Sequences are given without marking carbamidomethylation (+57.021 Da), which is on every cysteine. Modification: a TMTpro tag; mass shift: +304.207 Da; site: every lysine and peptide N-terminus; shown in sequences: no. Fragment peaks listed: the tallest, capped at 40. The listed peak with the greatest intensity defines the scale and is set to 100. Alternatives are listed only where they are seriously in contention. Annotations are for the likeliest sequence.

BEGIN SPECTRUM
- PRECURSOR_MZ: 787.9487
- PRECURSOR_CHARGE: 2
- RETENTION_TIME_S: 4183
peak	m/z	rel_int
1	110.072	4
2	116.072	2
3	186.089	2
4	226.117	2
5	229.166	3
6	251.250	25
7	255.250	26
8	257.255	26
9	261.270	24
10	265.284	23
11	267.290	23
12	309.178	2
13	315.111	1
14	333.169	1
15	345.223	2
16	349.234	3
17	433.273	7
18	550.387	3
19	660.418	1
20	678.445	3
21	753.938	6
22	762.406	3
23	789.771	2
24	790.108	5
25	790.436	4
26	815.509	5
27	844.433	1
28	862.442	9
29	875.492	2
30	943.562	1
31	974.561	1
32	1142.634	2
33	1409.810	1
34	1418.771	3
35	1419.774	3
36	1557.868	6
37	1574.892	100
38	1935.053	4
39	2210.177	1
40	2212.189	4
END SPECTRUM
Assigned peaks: 1574.89 [p], 433.27 [b1], 762.41 [b4], 875.49 [b5], 1142.63 [y10], 974.56 [b6]
Proposed peptide: QSQNLVGQIQR (confidence 0.90)
PTMs: only the fixed ones
Precursor error: -2.1 ppm
Explained intensity: 33%
Bonds covered: 4 of 10
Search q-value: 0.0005
Organism: Cricetulus griseus
Neutral mass: 1573.883 Da

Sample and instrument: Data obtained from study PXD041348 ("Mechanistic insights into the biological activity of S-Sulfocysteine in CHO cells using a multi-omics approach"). Species sampled: Cricetulus griseus. Recorded for this sample: run type: fraction series; strain: CHO-K1 GS; material: cells; extract: tryptic peptides, high pH reversed-phase fraction; fraction: fraction 3. Protease: trypsin. The instrument was timsTOF Pro.